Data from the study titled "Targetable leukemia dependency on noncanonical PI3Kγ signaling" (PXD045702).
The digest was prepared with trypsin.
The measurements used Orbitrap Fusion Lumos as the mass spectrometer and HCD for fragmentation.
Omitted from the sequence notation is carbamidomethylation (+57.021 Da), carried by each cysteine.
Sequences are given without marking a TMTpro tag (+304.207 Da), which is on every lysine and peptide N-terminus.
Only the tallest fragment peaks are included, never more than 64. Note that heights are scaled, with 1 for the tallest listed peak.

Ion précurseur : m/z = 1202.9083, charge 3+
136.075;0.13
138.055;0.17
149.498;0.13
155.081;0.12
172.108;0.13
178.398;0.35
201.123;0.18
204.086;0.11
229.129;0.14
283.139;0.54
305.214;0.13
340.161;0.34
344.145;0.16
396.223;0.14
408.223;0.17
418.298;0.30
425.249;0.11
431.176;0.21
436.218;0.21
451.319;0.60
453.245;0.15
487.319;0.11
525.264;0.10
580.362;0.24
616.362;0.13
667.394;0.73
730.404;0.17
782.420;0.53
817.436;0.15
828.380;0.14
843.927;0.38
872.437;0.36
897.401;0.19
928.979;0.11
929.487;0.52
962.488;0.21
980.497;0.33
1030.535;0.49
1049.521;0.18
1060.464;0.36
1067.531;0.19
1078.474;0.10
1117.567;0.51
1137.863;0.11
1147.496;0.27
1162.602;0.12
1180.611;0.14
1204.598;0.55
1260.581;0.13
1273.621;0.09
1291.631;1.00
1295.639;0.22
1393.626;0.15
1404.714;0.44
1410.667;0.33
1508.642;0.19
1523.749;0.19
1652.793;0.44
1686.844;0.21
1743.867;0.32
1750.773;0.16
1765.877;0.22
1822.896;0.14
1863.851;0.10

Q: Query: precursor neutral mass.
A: Neutral mass: 3605.703 Da; formula: (m/z − 1.00728) × 3.

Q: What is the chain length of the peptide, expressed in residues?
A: Length: 27 residues.

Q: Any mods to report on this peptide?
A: The answer is yes: phosphorylation on S2.

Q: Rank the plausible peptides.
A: IS[Phospho]ENSYSLDDLEIGPGQLSSSTFDSEK
Certainty: 0.99
Lower-ranked matches: n/a

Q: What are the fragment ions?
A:
136.075  Imm-Y
155.081  GP internal
201.123  SL internal
283.139  PGQ internal
305.214  whole tag
340.161  GPGQ internal
344.145  LDD internal
396.223  PGQL internal
418.298  b1
431.176  SLDD internal
451.319  y1
487.319  b2-H3PO4
580.362  y2
616.362  b3-H3PO4
667.394  y3
730.404  b4-H3PO4
782.420  y4
817.436  b5-H3PO4
828.380  b4
843.927  y13++
872.437  y14++
897.401  b5-H2O
928.979  y15++
929.487  y5
980.497  b6-H3PO4
1030.535  y6
1060.464  b6-H2O
1067.531  b7-H3PO4
1078.474  b6
1117.567  y7
1147.496  b7-H2O
1180.611  b8-H3PO4
1204.598  y8
1260.581  b8-H2O
1273.621  y9-H2O
1291.631  y9
1295.639  b9-H3PO4
1393.626  b9
1404.714  y10
1410.667  b10-H3PO4
1508.642  b10
1523.749  b11-H3PO4
1652.793  b12-H3PO4
1686.844  y13
1743.867  y14
1750.773  b12
1765.877  b13-H3PO4
1822.896  b14-H3PO4
1863.851  b13

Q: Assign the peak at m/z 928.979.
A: m/z 928.979 is labelled y15++, which refers to the last 15 residues (IGPGQLSSSTFDSEK), charge 2+.